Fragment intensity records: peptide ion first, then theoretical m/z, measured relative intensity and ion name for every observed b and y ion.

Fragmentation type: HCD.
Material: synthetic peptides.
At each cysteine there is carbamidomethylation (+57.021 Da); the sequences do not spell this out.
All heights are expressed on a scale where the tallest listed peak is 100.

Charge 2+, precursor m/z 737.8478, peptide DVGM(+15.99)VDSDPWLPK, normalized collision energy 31
147.1128 : 10 (y1);
215.1026 : 16 (b2);
244.1656 : 100 (y2);
272.1241 : 41 (b3);
357.2496 : 14 (y3);
419.1595 : 34 (b4);
518.2279 : 5 (b5);
543.3289 : 2 (y4);
602.2894 : 2 (y10^2+);
633.2549 : 1 (b6);
640.3817 : 56 (y5);
720.2869 : 1 (b7);
755.4086 : 4 (y6);
835.3138 : 3 (b8);
842.4407 : 15 (y7);
957.4677 : 41 (y8);
1056.5360 : 35 (y9);
1118.4459 : 2 (b10);
1203.5714 : 2 (y10);
1231.5299 : 4 (b11);
1260.5929 : 7 (y11)

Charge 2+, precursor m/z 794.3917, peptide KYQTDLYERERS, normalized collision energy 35
106.0499 : 7 (y1);
262.1510 : 55 (y2);
292.1656 : 34 (b2);
375.1951 : 17 (b6^2+);
391.1936 : 28 (y3);
420.2242 : 24 (b3);
476.7460 : 100 (y7^2+);
534.2595 : 10 (y8^2+);
547.2947 : 21 (y4);
636.2988 : 38 (b5);
648.8126 : 24 (y10^2+);
730.3442 : 34 (y11^2+);
741.8704 : 34 (b11^2+)

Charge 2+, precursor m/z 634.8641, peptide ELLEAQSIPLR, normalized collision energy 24
175.1190 : 5 (y1);
243.1339 : 53 (b2);
288.2030 : 1 (y2);
356.2180 : 13 (b3);
357.2189 : 2 (y6^2+);
385.2558 : 100 (y3);
392.7374 : 2 (y7^2+);
457.2587 : 4 (y8^2+);
485.2606 : 11 (b4);
498.3398 : 16 (y4);
513.8007 : 22 (y9^2+);
556.2977 : 8 (b5);
570.3428 : 2 (y10^2+);
585.3719 : 39 (y5);
684.3563 : 6 (b6);
713.4304 : 38 (y6);
771.3883 : 5 (b7);
784.4676 : 53 (y7);
884.4724 : 5 (b8);
913.5101 : 41 (y8);
1026.5942 : 23 (y9)

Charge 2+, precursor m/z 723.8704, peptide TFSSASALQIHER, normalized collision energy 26
175.1190 : 12 (y1);
249.1234 : 53 (b2);
304.1616 : 17 (y2);
336.1554 : 16 (b3);
423.1874 : 4 (b4);
441.2205 : 42 (y3);
477.2618 : 3 (y8^2+);
494.2245 : 7 (b5);
512.7803 : 9 (y9^2+);
554.3045 : 28 (y4);
556.2964 : 24 (y10^2+);
581.2566 : 4 (b6);
599.8124 : 92 (y11^2+);
652.2937 : 9 (b7);
673.3466 : 24 (y12^2+);
682.3631 : 45 (y5);
795.4471 : 51 (y6);
866.4843 : 45 (y7);
893.4363 : 5 (b9);
953.5163 : 100 (y8);
1006.5204 : 5 (b10);
1024.5535 : 40 (y9);
1111.5854 : 40 (y10);
1143.5793 : 9 (b11);
1198.6174 : 98 (y11);
1272.6219 : 5 (b12)

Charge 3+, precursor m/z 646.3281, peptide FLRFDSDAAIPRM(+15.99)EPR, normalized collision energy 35
175.1190 : 13 (y1);
261.1598 : 3 (b2);
272.1717 : 100 (y2);
401.2143 : 2 (y3);
417.2609 : 4 (b3);
441.2112 : 3 (b7^2+);
476.7298 : 2 (b8^2+);
528.7845 : 8 (y9^2+);
629.8141 : 2 (y11^2+);
679.3562 : 6 (b5);
695.3673 : 4 (b12^2+);
760.8618 : 1 (y13^2+);
801.4036 : 25 (y6);
833.4063 : 4 (b14^2+);
881.4152 : 14 (b7);
952.4523 : 3 (b8);
1023.4894 : 8 (b9);
1136.5735 : 3 (b10)

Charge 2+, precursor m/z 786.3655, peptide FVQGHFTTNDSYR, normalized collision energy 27
175.1190 : 13 (y1);
247.1441 : 28 (b2);
375.2027 : 18 (b3);
425.2143 : 40 (y3);
540.2413 : 6 (y4);
569.2831 : 33 (b5);
570.7571 : 34 (y9^2+);
599.2678 : 32 (y10^2+);
654.2842 : 55 (y5);
663.2971 : 60 (y11^2+);
712.8313 : 18 (y12^2+);
716.3515 : 25 (b6);
755.3318 : 26 (y6);
817.3992 : 8 (b7);
856.3795 : 62 (y7);
1003.4479 : 100 (y8);
1140.5068 : 25 (y9);
1147.5167 : 16 (b10);
1197.5283 : 61 (y10);
1325.5869 : 16 (y11)

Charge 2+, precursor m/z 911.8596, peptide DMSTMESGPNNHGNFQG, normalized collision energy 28
204.0979 : 22 (y2);
247.0747 : 42 (b2);
334.1067 : 14 (b3);
351.1663 : 14 (y3);
435.1544 : 20 (b4);
566.1949 : 13 (b5);
659.2896 : 16 (y6);
695.2375 : 19 (b6);
745.3099 : 7 (y14^2+);
773.3325 : 16 (y7);
782.2695 : 10 (b7);
984.4282 : 50 (y9);
1041.4497 : 86 (y10);
1128.4817 : 100 (y11);
1257.5243 : 46 (y12);
1388.5648 : 14 (y13)